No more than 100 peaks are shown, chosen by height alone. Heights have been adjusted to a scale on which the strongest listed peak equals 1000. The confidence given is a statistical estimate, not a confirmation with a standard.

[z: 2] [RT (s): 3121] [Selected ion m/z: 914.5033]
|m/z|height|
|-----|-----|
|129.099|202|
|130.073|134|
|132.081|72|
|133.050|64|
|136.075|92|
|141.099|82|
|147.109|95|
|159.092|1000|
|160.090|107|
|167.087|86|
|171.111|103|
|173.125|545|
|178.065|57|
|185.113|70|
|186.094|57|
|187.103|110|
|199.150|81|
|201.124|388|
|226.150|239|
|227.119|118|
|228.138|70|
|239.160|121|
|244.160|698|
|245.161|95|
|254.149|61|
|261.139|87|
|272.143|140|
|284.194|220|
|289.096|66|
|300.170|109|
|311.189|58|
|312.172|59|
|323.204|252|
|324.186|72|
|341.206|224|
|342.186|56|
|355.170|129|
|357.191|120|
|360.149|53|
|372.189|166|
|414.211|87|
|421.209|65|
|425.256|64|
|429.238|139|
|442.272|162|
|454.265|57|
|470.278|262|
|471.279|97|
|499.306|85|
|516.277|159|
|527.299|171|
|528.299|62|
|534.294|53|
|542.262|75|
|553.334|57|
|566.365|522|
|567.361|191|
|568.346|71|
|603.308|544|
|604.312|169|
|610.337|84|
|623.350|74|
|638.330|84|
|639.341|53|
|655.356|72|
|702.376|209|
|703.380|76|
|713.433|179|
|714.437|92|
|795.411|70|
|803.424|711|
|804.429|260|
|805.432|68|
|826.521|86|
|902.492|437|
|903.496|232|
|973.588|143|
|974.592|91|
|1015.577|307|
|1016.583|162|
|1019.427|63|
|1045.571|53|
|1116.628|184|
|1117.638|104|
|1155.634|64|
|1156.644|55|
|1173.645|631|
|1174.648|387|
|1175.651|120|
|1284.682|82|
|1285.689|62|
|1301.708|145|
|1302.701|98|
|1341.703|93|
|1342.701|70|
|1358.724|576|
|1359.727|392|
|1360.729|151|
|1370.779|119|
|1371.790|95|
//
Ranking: no peptide assigned

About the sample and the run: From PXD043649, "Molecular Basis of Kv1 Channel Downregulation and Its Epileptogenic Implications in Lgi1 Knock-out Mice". Organism: Mus musculus. Sample details: extract: anti-Kv1.2 immunoprecipitate (CHAPS-solubilised). Digestion of the proteins employed trypsin. Data acquired on Q Exactive.